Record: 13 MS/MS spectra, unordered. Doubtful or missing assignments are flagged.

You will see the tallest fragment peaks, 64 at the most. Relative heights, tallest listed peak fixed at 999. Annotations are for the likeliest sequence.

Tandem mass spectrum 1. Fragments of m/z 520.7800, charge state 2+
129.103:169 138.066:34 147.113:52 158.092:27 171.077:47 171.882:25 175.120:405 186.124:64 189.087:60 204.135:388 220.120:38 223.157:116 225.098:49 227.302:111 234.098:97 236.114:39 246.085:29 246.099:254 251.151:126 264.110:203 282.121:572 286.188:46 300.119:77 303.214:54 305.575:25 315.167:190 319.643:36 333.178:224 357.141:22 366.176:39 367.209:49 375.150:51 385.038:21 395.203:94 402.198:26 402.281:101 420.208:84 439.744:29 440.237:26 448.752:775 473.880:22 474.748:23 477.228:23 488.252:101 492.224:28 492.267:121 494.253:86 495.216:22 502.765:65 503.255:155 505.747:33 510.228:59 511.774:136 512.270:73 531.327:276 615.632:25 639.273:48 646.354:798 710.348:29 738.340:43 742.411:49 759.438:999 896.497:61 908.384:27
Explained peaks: 175.120: y1 +R; 303.214: y2 +K; 402.281: y3 +V; 531.327: y4 +E; 646.354: y5 +D; 759.438: y6 +L; 896.497: y7 +H; 448.752: y7^2; 492.267: y8^2 +S; 282.121: b3 +GSH; 395.203: b4 +L; 510.228: b5 +D; 639.273: b6 +E; 738.340: b7 +V; 158.092: y1-NH3; 286.188: y2-NH3; 315.167: y5-NH3^2; 742.411: y6-NH3; 439.744: y7-H2O^2; 440.237: y7-NH3^2; 264.110: b3-H2O; 492.224: b5-H2O; 367.209: a4; 710.348: a7; 511.774: prec-H2O^2; 512.270: prec-NH3^2; 223.157: int(HL-CO); 225.098: int(SH); 251.151: int(HL); 366.176: int(HLD)
Top hit: GSHLDEVKR [99%]
Molecular formula: C43H73N15O15
Bonds covered: 8 of 8

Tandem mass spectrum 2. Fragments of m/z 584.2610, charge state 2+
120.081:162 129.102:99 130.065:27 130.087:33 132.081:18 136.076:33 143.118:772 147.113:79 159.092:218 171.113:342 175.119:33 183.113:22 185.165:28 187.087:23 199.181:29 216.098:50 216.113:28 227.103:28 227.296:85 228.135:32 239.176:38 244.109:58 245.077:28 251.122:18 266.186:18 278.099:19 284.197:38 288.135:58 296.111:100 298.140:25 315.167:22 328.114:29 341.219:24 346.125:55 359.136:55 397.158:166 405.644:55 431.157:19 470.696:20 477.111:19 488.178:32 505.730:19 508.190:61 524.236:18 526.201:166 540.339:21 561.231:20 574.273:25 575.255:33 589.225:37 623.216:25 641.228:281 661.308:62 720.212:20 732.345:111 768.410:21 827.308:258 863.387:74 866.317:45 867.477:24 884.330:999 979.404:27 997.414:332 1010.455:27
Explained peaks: 147.113: y1 +K; 296.111: y2 +C(+45.99); 397.158: y3 +T; 526.201: y4 +E; 641.228: y5 +D; 827.308: y6 +W; 884.330: y7 +G; 997.414: y8 +L; 171.113: b2 +GL; 284.197: b3 +L; 341.219: b4 +G; 129.102: y1-H2O; 130.087: y1-NH3; 278.099: y2-H2O; 508.190: y4-H2O; 623.216: y5-H2O; 405.644: y6-NH3^2; 866.317: y7-H2O; 979.404: y8-H2O; 266.186: b3-H2O; 143.118: a2; 575.255: prec-H2O^2; 216.113: int(GW-CO); 244.109: int(GW); 245.077: int(DE); 328.114: int(DET-H2O); 346.125: int(DET); 359.136: int(GWD); 431.157: int(WDE); 488.178: int(GWDE); 159.092: imm. W
Top hit: GLLGWDETC(+45.99)K [99%]
Molecular formula: C50H78N12O16S2
Bonds covered: 8 of 9

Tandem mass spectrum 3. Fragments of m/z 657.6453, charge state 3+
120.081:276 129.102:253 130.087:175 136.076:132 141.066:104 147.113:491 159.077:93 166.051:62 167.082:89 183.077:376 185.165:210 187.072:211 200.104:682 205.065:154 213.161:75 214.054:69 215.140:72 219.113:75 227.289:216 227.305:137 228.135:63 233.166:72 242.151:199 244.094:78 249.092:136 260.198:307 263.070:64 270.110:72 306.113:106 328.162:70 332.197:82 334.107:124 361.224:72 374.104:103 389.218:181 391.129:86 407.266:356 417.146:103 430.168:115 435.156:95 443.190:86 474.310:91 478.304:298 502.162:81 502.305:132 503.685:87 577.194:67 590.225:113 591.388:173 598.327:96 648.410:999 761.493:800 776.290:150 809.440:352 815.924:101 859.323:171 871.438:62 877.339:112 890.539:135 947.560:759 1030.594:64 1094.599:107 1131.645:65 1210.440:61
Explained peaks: 147.113: y1 +K; 260.198: y2 +I; 407.266: y3 +F; 478.304: y4 +A; 591.388: y5 +L; 648.410: y6 +G; 761.493: y7 +L; 890.539: y8 +E; 947.560: y9 +G; 1094.599: y10 +M(+15.99); 598.327: y11^2 +T; 200.104: b2 +AQ; 328.162: b3 +Q; 443.190: b4 +D; 590.225: b5 +M(+15.99); 776.290: b7 +GE; 877.339: b8 +T; 1210.440: b11 +M(+15.99)GE; 129.102: y1-H2O; 130.087: y1-NH3; 1030.594: y10-CH4SO; 1131.645: y11-CH4SO; 183.077: b2-NH3; 859.323: b8-H2O; 159.077: int(GE-CO); 187.072: int(GE); 205.065: int(M(+15.99)G); 219.113: int(AF); 242.151: int(GLA); 244.094: int(QD); 249.092: int(TM(+15.99)); 263.070: int(DM(+15.99)); 306.113: int(TM(+15.99)G); 332.197: int(LAF); 334.107: int(M(+15.99)GE); 389.218: int(GLAF); 391.129: int(QDM(+15.99)); 435.156: int(M(+15.99)GET); 120.081: imm. F
Top hit: AQQDM(+15.99)GETM(+15.99)GELGLAFIK [99%]
Molecular formula: C83H135N21O30S2
Bonds covered: 15 of 17

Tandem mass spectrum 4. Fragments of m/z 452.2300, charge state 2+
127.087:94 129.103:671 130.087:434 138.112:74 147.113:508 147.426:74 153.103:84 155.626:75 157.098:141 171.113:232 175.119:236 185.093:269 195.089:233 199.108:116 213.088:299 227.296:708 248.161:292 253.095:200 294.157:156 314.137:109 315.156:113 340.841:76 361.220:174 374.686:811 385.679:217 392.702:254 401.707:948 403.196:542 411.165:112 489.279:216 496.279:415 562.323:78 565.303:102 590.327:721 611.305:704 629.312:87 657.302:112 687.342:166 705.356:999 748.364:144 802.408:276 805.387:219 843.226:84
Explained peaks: 175.119: y1 +R; 361.220: y3 +SV; 489.279: y4 +Q; 590.327: y5 +T; 705.356: y6 +D; 802.408: y7 +P; 401.707: y7^2; 199.108: b2 +TP; 314.137: b3 +D; 687.342: y6-H2O; 392.702: y7-H2O^2; 171.113: a2
Top hit: TPDTQSVR [99%]
Molecular formula: C36H62N12O15
Bonds covered: 6 of 7

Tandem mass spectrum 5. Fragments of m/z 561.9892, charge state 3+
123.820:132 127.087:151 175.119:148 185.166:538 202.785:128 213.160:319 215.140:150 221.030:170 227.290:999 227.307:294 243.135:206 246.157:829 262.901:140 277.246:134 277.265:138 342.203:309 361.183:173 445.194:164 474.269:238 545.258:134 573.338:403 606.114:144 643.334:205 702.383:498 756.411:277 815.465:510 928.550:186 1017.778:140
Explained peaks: 175.119: y1 +R; 246.157: y2 +A; 361.183: y3 +D; 474.269: y4 +L; 573.338: y5 +V; 702.383: y6 +E; 815.465: y7 +L; 928.550: y8 +I; 213.160: b2 +VI; 342.203: b3 +E; 756.411: b7; 185.166: a2; 215.140: int(IE-CO); 243.135: int(IE); 445.194: int(ELSD)
Top hit: VIELSDVILEVLDAR [99%]
Molecular formula: C75H130N18O25
Bonds covered: 10 of 14

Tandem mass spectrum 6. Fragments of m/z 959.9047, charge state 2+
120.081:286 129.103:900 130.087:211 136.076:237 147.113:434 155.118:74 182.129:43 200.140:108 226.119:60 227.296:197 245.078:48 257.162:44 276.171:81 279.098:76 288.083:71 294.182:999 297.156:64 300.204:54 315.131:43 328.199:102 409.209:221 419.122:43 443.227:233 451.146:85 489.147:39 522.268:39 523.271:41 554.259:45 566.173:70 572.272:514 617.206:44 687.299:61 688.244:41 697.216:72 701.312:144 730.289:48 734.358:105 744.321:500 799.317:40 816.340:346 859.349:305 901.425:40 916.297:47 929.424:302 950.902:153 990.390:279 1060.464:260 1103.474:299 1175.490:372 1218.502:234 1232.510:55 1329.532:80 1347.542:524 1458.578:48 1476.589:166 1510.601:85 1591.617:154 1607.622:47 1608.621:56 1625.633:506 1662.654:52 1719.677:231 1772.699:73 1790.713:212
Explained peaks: 147.113: y1 +K; 294.182: y2 +F; 409.209: y3 +D; 687.299: y5 +DY; 744.321: y6 +G; 859.349: y7 +D; 990.390: y8 +M; 1103.474: y9 +L; 1218.502: y10 +D; 1476.589: y12 +EE; 1591.617: y13 +D; 1662.654: y14 +A; 1719.677: y15 +G; 1790.713: y16 +A; 200.140: b2 +KA; 257.162: b3 +G; 328.199: b4 +A; 443.227: b5 +D; 572.272: b6 +E; 701.312: b7 +E; 816.340: b8 +D; 929.424: b9 +L; 1060.464: b10 +M; 1175.490: b11 +D; 1232.510: b12 +G; 1347.542: b13 +D; 1510.601: b14 +Y; 1625.633: b15 +D; 1772.699: b16 +F; 129.103: y1-H2O; 130.087: y1-NH3; 276.171: y2-H2O; 1458.578: y12-H2O; 730.289: y12-NH3^2; 182.129: b2-H2O; 554.259: b6-H2O; 799.317: b8-NH3; 1329.532: b13-H2O; 1607.622: b15-H2O; 300.204: a4; 901.425: a9; 950.902: prec-H2O^2; 245.078: int(DE); 279.098: int(DY); 288.083: int(DGD); 315.131: int(AGAD); 419.122: int(MDGD); 451.146: int(DGDY); 489.147: int(DEED); 120.081: imm. F; 136.076: imm. Y; 1608.621: b15-H2O isotope
Top hit: KAGADEEDLMDGDYDFK [99%]
Molecular formula: C81H119N19O33S
Bonds covered: 16 of 16

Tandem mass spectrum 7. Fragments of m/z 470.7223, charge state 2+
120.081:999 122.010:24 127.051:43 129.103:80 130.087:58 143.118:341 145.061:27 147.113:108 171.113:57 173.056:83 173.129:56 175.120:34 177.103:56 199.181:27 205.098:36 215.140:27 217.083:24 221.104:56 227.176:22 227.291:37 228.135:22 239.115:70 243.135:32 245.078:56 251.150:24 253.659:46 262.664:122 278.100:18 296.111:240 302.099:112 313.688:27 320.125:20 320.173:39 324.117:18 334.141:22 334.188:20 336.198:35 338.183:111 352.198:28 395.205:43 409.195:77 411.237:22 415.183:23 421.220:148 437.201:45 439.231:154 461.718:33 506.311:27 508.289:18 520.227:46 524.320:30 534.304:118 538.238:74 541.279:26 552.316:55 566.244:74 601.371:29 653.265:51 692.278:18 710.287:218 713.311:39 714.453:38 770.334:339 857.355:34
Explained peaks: 175.120: y1 +R; 324.117: y2 +C(+45.99); 437.201: y3 +I; 566.244: y4 +E; 713.311: y5 +F; 770.334: y6 +G; 171.113: b2 +GI; 228.135: b3 +G; 143.118: a2; 461.718: prec-H2O^2; 334.141: int(GFE); 120.081: imm. F
Top hit: GIGFEIC(+45.99)R [98%]
Molecular formula: C40H65N11O11S2
Bonds covered: 6 of 7

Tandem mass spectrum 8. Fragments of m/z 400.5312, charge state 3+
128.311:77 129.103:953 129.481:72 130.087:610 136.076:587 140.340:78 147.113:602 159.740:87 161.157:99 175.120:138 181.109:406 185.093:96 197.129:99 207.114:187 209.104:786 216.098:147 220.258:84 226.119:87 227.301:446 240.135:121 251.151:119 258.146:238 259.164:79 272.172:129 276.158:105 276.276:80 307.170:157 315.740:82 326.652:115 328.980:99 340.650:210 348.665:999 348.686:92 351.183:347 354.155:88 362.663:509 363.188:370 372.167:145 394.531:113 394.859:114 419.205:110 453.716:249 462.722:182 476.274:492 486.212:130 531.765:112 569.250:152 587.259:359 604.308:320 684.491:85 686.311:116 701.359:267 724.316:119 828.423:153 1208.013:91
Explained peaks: 147.113: y1 +K; 276.158: y2 +E; 363.188: y3 +S; 476.274: y4 +L; 307.170: y5^2 +H; 828.423: y7 +NT; 531.765: y9^2 +AY; 209.104: b2 +HA; 372.167: b3 +Y; 486.212: b4 +N; 587.259: b5 +T; 724.316: b6 +H; 362.663: b6^2; 419.205: b7^2 +L; 462.722: b8^2 +S; 129.103: y1-H2O; 130.087: y1-NH3; 258.146: y2-H2O; 348.686: y6-H2O^2; 354.155: b3-H2O; 569.250: b5-H2O; 453.716: b8-H2O^2; 181.109: a2; 394.531: prec-H2O^3; 394.859: prec-NH3^3; 216.098: int(NT); 251.151: int(HL); 136.076: imm. Y
Top hit: HAYNTHLSEK [99%]
Molecular formula: C52H78N16O17
Bonds covered: 9 of 9

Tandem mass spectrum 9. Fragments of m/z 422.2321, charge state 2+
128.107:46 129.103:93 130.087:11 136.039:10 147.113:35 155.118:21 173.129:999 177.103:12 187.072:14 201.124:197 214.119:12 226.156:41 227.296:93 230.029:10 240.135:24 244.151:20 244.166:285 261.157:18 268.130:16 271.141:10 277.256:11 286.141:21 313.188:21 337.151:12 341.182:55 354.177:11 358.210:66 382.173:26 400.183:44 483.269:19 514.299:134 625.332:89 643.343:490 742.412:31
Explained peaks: 147.113: y1 +K; 244.166: y2 +P; 358.210: y3 +N; 514.299: y5 +GV; 643.343: y6 +E; 742.412: y7 +V; 201.124: b2 +TV; 129.103: y1-H2O; 130.087: y1-NH3; 226.156: y2-H2O; 341.182: y3-NH3; 625.332: y6-H2O; 173.129: a2; 187.072: int(EG); 214.119: int(VN); 268.130: int(VEG-H2O); 271.141: int(GVN); 286.141: int(VEG); 400.183: int(EGVN)
Top hit: TVEGVNPK [99%]
Molecular formula: C36H62N10O13
Bonds covered: 6 of 7

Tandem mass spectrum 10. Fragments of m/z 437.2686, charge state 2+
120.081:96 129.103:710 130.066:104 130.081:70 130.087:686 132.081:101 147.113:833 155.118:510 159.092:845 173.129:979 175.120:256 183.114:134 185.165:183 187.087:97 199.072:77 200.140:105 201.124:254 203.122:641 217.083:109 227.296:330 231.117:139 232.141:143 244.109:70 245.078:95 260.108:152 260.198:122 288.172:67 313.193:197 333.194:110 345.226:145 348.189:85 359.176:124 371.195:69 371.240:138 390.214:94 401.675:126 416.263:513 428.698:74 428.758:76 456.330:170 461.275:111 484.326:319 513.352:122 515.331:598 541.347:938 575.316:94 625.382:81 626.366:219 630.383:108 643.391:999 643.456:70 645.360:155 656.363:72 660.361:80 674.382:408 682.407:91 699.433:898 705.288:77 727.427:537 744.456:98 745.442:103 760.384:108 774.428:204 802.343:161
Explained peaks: 147.113: y1 +K; 333.194: y2 +W; 390.214: y3 +G; 371.240: b3 +RTL; 484.326: b4 +L; 541.347: b5 +G; 727.427: b6 +W; 129.103: y1-H2O; 130.087: y1-NH3; 456.330: a4; 513.352: a5; 699.433: a6; 428.758: prec-NH3^2; 159.092: imm. W
Top hit: RTLLGWK [80%]

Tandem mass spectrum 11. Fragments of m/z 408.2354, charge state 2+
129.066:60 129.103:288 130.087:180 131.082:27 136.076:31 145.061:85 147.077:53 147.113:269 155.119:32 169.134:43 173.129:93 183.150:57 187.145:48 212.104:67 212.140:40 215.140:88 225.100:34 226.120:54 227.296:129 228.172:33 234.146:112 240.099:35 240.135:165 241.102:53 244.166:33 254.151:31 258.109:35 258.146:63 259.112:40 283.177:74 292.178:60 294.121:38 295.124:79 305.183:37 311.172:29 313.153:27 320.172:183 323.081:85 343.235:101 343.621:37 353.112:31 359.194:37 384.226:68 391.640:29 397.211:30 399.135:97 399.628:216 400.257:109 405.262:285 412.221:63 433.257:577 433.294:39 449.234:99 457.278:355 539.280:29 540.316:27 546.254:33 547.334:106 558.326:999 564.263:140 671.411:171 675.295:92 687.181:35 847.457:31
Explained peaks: 147.113: y1 +K; 343.235: y3 +PV; 400.257: y4 +G; 457.278: y5 +G; 558.326: y6 +T; 671.411: y7 +I; 145.061: b2 +GS; 258.146: b3 +I; 359.194: b4 +T; 129.103: y1-H2O; 130.087: y1-NH3; 228.172: y2-H2O; 540.316: y6-H2O; 240.135: b3-H2O; 212.104: int(GGP); 254.151: int(GPV); 311.172: int(GGPV); 313.153: int(TGGP)
Top hit: GSITGGPVK [99%]
Molecular formula: C35H62N10O12
Bonds covered: 6 of 8

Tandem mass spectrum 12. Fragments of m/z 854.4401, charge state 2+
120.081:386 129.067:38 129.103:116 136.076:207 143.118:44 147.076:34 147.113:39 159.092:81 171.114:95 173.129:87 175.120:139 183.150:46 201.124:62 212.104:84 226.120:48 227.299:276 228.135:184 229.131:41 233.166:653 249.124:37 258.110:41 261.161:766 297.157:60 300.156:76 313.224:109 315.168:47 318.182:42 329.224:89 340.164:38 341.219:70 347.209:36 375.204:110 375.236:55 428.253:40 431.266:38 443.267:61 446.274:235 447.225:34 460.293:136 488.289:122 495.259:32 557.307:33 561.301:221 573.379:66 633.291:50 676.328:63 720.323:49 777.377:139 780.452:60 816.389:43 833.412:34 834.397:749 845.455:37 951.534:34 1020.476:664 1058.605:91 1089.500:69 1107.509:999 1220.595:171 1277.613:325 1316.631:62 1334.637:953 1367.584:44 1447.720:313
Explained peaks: 175.120: y1 +R; 375.236: y3 +SL; 446.274: y4 +A; 561.301: y5 +D; 676.328: y6 +D; 777.377: y7 +T; 834.397: y8 +G; 1020.476: y9 +W; 1107.509: y10 +S; 1220.595: y11 +L; 1277.613: y12 +G; 1334.637: y13 +G; 1447.720: y14 +I; 261.161: b2 +LF; 431.266: b4 +IG; 488.289: b5 +G; 816.389: y8-H2O; 1089.500: y10-H2O; 1316.631: y13-H2O; 233.166: a2; 460.293: a5; 143.118: int(IG-CO); 171.114: int(IG); 173.129: int(LS-CO); 201.124: int(LS); 228.135: int(IGG); 315.168: int(GGLS); 318.182: int(FIG); 341.219: int(IGGL); 375.204: int(FIGG); 120.081: imm. F; 159.092: imm. W
Top hit: LFIGGLSWGTDDASLR [99%]
Molecular formula: C77H118N20O24
Bonds covered: 13 of 15

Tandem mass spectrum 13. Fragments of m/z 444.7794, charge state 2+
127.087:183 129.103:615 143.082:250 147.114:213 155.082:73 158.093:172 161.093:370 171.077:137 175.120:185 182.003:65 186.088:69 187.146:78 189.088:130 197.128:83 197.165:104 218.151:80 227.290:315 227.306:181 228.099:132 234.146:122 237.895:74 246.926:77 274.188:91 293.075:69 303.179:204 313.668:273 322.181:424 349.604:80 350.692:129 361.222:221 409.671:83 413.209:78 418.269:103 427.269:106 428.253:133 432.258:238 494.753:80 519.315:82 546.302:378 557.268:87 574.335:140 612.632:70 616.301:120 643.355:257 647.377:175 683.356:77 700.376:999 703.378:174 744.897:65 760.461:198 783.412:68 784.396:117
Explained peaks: 147.114: y1 +K; 234.146: y2 +S; 418.269: y4 +LA; 519.315: y5 +T; 647.377: y6 +Q; 760.461: y7 +I; 129.103: y1-H2O
Top hit: KIQTLASK [90%]
Molecular formula: C39H73N11O12
Bonds covered: 6 of 7

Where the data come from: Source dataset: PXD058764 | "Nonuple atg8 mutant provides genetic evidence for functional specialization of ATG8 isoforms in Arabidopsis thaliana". Organism: Arabidopsis thaliana. Sample conditions: strain: Col-0; material: seedlings, 7-day-old; extract: streptavidin pull-down of biotinylated proteins, on-bead trypsin digest. Digestion of the proteins employed trypsin. Spectra from Orbitrap Exploris 480, fragmentation method HCD.